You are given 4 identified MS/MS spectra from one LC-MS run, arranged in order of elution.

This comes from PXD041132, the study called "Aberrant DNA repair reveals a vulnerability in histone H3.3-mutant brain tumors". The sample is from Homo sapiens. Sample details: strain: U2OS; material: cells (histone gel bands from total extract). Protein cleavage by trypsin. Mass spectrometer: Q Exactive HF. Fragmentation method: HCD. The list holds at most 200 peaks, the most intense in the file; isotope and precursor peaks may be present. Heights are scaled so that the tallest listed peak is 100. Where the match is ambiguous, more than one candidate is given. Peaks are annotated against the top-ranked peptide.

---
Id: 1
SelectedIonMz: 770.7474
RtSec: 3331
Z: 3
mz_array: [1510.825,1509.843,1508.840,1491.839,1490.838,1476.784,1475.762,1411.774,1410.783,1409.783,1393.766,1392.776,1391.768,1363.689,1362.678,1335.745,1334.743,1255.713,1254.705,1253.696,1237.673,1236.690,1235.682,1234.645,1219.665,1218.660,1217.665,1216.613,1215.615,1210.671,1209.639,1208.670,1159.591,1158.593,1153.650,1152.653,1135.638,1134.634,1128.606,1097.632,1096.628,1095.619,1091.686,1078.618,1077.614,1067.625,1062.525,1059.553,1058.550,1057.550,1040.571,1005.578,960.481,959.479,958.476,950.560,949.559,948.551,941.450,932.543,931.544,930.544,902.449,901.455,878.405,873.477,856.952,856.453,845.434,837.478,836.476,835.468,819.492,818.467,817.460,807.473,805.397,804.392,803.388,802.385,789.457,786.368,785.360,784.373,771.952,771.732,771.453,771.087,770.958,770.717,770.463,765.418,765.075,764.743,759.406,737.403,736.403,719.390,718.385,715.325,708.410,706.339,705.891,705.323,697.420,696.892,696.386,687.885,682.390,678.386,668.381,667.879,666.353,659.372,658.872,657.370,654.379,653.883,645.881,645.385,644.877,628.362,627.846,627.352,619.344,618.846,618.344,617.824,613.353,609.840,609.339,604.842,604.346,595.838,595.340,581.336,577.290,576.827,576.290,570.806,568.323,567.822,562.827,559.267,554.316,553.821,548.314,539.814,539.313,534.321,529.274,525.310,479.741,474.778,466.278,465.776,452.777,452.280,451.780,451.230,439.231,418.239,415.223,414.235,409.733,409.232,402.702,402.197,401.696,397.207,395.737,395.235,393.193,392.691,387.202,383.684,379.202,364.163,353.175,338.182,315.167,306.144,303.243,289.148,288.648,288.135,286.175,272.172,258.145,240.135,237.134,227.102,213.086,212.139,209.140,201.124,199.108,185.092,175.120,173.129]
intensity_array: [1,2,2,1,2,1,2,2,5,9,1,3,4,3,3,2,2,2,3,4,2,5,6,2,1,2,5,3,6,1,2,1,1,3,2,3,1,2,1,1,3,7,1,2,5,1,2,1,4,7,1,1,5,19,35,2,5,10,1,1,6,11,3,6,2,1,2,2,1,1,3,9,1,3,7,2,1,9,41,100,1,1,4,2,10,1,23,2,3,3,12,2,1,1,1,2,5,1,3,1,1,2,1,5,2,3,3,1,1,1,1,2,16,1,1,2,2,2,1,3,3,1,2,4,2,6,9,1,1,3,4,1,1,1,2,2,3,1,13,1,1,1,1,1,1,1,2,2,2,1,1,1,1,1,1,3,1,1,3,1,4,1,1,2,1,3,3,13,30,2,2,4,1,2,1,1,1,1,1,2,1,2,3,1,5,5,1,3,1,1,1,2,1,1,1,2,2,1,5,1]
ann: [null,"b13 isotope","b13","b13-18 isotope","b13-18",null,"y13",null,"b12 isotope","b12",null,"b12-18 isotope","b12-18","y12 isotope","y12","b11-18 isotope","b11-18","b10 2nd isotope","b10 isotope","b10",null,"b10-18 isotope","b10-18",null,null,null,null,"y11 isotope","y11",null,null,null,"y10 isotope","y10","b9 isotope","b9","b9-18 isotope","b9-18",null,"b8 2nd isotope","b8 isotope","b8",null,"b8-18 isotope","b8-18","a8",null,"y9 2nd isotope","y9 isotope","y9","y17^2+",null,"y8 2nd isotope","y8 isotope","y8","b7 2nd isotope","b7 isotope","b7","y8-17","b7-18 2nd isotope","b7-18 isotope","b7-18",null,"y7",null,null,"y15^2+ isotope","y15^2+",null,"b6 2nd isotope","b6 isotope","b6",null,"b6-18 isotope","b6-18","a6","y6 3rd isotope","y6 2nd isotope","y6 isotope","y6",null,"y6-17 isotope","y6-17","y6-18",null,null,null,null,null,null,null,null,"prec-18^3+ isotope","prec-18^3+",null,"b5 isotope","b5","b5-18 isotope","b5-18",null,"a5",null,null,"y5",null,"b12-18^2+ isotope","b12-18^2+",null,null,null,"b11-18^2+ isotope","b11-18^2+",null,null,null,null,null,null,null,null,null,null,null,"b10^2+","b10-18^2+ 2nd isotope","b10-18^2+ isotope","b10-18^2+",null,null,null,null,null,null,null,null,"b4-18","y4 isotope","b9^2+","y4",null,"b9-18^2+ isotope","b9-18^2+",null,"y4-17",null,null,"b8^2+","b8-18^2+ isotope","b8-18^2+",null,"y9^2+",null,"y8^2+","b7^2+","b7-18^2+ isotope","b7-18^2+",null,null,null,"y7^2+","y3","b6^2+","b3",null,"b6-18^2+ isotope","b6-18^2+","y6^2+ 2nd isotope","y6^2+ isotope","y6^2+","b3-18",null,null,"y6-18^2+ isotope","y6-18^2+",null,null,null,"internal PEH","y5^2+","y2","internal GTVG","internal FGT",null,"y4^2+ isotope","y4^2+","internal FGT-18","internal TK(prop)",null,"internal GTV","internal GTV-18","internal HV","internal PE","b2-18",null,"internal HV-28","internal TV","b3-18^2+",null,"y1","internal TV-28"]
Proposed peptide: ETK(prop)K(prop)HVLFGTVGVPEHTYR, very likely

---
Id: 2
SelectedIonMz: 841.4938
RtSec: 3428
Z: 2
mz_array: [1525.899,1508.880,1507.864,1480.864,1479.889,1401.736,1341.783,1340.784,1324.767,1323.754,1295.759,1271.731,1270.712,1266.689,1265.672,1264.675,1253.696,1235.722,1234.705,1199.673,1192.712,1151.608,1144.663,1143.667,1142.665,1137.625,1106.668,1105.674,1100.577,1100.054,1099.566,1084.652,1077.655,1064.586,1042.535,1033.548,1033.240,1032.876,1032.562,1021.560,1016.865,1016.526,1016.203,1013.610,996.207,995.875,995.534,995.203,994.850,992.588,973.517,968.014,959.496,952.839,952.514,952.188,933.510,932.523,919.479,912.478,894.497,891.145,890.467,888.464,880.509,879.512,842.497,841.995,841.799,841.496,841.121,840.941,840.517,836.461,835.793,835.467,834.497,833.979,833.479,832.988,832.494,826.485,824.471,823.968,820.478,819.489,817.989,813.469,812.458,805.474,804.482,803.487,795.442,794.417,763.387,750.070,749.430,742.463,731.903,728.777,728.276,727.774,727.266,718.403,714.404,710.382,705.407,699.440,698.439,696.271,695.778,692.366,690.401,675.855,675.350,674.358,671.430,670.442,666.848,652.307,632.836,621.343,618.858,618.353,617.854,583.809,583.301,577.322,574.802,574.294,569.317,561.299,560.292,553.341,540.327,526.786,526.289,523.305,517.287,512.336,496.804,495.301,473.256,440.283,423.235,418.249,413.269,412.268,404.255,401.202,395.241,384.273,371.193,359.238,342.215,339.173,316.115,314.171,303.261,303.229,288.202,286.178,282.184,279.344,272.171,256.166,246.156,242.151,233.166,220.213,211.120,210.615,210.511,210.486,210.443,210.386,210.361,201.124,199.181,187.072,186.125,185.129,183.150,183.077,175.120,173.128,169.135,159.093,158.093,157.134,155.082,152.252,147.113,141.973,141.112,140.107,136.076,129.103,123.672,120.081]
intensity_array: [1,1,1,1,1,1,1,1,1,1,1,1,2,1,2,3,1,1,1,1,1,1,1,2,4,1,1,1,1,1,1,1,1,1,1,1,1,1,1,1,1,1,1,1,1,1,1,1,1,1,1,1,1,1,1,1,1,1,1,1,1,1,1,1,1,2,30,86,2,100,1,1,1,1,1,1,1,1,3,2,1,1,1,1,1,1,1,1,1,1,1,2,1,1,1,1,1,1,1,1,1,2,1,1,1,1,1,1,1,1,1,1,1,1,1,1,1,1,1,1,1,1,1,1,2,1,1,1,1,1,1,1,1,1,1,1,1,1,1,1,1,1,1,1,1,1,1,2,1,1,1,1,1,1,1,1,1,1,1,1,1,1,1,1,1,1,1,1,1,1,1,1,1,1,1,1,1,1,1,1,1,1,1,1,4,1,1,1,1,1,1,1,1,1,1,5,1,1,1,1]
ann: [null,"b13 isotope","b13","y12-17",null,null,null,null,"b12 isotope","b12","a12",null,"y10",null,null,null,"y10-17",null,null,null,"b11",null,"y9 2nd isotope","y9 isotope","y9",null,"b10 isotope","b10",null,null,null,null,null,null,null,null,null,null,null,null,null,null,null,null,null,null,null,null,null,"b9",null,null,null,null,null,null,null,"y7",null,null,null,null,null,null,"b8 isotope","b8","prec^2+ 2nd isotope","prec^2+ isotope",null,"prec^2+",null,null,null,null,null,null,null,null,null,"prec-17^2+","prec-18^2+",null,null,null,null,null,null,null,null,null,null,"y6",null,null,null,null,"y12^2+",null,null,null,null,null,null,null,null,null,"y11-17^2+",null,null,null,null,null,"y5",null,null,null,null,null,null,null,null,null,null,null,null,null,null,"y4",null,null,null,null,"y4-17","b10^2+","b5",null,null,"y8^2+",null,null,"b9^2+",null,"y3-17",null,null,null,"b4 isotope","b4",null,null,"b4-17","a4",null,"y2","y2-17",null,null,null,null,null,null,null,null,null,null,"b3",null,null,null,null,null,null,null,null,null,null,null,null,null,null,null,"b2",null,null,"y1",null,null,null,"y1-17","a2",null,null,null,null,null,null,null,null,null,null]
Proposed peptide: LAARQPIELLSMK(prop)R, very likely

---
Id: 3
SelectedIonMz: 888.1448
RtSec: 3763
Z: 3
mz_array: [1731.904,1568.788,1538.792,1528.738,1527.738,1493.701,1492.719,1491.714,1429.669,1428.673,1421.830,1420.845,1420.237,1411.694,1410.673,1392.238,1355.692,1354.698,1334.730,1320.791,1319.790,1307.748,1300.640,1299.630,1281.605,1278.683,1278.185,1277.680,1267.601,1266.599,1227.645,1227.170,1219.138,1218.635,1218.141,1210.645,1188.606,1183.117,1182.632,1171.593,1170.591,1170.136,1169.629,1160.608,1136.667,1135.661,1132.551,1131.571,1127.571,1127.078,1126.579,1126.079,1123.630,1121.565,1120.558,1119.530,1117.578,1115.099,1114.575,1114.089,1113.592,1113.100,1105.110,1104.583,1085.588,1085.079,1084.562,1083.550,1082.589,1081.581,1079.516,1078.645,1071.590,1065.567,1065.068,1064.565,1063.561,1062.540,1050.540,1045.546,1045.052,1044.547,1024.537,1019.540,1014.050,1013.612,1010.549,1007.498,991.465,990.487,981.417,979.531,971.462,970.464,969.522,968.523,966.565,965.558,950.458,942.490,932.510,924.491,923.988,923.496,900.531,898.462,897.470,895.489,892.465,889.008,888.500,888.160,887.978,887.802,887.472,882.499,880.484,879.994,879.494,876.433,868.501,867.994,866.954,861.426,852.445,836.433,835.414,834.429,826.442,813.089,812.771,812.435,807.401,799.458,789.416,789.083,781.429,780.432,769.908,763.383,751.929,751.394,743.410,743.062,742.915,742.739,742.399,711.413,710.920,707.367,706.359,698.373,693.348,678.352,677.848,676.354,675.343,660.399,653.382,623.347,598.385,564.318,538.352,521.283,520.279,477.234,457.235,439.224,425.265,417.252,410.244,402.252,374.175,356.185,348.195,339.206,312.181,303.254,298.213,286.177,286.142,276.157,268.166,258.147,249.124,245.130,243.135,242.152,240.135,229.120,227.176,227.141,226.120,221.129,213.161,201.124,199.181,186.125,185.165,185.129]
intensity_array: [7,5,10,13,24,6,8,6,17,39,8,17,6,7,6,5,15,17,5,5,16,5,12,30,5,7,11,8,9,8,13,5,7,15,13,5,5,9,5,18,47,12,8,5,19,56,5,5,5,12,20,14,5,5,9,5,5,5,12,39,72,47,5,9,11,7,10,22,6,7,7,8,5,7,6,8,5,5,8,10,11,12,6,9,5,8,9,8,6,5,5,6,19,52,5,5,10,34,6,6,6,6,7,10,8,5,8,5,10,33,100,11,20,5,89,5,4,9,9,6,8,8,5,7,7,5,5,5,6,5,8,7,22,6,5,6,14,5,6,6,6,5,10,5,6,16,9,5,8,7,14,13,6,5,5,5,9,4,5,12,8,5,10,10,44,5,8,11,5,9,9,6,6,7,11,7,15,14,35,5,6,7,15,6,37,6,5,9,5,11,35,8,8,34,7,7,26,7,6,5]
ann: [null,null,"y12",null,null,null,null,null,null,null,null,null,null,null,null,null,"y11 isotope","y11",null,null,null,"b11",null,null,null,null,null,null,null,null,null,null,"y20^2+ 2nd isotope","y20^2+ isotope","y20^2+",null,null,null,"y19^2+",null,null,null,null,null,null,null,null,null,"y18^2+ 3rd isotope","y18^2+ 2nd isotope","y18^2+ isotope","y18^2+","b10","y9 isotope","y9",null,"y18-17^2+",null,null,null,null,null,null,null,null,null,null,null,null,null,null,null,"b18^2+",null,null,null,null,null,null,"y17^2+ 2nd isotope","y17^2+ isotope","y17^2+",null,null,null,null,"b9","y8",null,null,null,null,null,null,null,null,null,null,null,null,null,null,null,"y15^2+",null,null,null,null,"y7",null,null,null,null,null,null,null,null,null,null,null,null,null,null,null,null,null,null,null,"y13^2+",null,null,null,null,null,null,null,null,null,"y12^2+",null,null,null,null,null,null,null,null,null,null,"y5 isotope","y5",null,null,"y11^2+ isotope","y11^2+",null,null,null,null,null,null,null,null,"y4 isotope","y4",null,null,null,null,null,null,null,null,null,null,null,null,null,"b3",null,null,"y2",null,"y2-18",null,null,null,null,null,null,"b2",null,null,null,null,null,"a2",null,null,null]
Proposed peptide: LLALYNQGHIK(prop)PHIDSVWPFEK via the M+1 peak, very likely

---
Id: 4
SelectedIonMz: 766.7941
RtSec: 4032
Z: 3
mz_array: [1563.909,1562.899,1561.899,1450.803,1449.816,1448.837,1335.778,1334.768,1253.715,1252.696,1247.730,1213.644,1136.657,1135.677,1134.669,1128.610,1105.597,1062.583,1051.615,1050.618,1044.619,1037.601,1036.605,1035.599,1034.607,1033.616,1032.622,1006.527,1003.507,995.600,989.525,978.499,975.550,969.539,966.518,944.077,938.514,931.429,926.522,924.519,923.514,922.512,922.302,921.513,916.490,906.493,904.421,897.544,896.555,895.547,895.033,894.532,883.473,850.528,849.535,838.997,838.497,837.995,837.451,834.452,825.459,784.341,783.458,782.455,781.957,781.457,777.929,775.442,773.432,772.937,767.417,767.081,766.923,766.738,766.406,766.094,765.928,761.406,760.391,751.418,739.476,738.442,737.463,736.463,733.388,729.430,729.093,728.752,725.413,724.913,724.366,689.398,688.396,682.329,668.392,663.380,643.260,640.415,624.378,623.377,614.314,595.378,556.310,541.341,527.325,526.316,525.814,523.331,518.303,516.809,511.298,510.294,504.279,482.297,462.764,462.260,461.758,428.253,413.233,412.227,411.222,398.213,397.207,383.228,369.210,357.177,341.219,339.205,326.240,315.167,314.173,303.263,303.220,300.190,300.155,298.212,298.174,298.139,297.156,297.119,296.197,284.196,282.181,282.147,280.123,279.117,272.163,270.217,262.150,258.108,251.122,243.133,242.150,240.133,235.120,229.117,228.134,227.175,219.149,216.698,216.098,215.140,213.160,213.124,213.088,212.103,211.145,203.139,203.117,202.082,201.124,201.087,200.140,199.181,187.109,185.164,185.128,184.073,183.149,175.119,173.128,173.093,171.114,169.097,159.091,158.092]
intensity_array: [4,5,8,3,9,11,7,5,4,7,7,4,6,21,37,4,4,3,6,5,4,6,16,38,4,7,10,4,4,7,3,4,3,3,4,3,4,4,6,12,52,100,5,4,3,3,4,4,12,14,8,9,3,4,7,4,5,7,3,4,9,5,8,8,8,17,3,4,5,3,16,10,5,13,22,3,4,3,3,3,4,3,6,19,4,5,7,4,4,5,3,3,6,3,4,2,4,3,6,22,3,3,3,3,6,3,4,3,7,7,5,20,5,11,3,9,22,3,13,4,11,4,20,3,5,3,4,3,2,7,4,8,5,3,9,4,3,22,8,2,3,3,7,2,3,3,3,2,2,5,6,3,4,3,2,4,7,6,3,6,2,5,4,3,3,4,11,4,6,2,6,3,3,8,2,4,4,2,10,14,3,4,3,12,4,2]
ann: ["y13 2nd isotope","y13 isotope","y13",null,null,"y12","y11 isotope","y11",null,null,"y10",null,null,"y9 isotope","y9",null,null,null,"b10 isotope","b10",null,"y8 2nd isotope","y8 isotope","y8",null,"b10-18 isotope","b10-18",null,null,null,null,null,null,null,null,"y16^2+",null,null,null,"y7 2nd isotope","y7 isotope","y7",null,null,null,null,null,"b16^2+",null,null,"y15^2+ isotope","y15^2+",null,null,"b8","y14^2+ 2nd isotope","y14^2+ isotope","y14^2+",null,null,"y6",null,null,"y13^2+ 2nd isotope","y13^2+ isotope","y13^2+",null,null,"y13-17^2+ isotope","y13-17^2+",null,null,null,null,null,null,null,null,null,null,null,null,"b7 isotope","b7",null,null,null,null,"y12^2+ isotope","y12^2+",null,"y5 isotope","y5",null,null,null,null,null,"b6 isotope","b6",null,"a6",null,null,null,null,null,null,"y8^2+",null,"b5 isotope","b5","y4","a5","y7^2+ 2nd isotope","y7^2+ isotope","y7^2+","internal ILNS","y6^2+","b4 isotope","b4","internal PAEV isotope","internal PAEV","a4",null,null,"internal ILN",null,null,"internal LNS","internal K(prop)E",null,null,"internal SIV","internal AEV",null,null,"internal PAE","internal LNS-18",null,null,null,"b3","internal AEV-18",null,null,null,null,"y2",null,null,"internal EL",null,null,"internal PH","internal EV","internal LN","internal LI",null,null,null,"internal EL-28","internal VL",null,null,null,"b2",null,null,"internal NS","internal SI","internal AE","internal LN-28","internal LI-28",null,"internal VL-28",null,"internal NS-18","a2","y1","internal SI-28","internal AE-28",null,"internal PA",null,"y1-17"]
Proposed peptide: IPAEVLILNSIVLPHK(prop)ELSR via the M+1 peak, very likely